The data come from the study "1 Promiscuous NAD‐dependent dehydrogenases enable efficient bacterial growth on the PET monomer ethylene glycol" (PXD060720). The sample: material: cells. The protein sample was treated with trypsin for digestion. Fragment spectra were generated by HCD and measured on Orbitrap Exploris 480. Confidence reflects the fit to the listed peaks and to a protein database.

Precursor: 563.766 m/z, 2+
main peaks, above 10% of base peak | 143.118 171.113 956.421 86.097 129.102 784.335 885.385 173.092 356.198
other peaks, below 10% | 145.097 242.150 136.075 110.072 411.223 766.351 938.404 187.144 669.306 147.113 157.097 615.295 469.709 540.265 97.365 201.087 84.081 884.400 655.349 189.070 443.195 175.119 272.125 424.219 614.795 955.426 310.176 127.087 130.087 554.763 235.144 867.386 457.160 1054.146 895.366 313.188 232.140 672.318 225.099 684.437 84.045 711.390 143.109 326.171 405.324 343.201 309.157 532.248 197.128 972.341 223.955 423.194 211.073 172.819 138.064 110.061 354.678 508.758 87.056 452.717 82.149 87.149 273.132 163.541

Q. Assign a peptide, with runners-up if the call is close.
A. GIATN[Deamidated]EETYK
ID confidence: 99%
Lower-ranked matches: nothing close

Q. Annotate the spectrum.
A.
147.11	y1
310.18	y2
411.22	y3
540.27	y4
669.31	y5
784.34	y6
885.39	y7
443.20	y7++
956.42	y8
171.11	b2
242.15	b3
343.20	b4
129.10	y1-H2O
130.09	y1-NH3
938.40	y8-H2O
469.71	y8-H2O++
143.12	a2
554.76	precursor-H2O++
145.10	internal-AT-CO
173.09	internal-AT
84.05	E-H2O immonium
84.08	K-NH3 immonium
86.10	L/I immonium
136.08	Y immonium

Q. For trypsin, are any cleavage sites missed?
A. No missed sites.